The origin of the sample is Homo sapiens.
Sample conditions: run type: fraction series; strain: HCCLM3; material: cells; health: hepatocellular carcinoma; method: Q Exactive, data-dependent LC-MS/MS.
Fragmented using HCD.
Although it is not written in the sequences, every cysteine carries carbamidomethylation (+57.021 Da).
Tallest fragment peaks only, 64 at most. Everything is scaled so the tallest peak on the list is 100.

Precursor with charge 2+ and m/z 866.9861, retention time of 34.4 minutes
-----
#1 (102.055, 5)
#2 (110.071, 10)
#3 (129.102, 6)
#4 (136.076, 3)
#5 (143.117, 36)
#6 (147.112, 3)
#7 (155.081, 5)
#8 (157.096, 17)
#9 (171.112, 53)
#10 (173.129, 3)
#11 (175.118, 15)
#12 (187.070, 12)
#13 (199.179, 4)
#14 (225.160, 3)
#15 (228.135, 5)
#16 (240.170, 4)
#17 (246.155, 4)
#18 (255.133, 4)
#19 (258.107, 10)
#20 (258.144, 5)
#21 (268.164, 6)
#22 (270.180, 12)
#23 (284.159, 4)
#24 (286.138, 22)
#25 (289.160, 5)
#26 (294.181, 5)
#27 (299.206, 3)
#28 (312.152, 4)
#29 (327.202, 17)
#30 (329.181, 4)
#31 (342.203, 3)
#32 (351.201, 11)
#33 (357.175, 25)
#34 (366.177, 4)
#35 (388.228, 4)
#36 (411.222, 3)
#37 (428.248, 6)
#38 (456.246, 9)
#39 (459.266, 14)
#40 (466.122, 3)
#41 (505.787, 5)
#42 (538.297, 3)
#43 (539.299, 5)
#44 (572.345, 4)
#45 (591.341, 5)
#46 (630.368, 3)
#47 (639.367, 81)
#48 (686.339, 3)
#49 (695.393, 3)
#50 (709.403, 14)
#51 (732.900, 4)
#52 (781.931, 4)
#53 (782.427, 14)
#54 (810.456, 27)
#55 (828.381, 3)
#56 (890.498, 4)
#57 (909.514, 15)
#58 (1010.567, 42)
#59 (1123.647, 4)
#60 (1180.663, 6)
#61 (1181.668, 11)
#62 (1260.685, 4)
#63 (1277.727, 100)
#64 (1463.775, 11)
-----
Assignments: 175.12 = y1 +R, 289.16 = y2 +N, 388.23 = y3 +V, 459.27 = y4 +A, 572.35 = y5 +L, 709.40 = y6 +H, 810.46 = y7 +T, 909.51 = y8 +V, 1010.57 = y9 +T, 505.79 = y9 2+, 1123.65 = y10 +I, 1180.66 = y11 +G, 1277.73 = y12 +P, 639.37 = y12 2+, 1463.78 = y14 +GE, 781.93 = y15 2+ +V, 171.11 = b2 +AV, 270.18 = b3 +V, 327.20 = b4 +G, 456.25 = b5 +E, 1260.69 = y12-NH3, 630.37 = y12-H2O 2+, 143.12 = a2, 299.21 = a4, 428.25 = a5, 129.10 = internal VG-CO, 155.08 = internal PG, 157.10 = internal VG, 187.07 = internal GE, 268.16 = internal PGI, 286.14 = internal VGE, 102.06 = immonium E, 110.07 = immonium H
Putative peptide: AVVGEPGITVTHLAVNR
Estimated probability: 0.99
Modifications: none | Theoretical neutral mass: 1731.9632 Da | Bonds covered: 15 of 16 | Protein match: Transketolase (TKT, P29401) | Location: 575-591 | Order taken from the database: A1-V2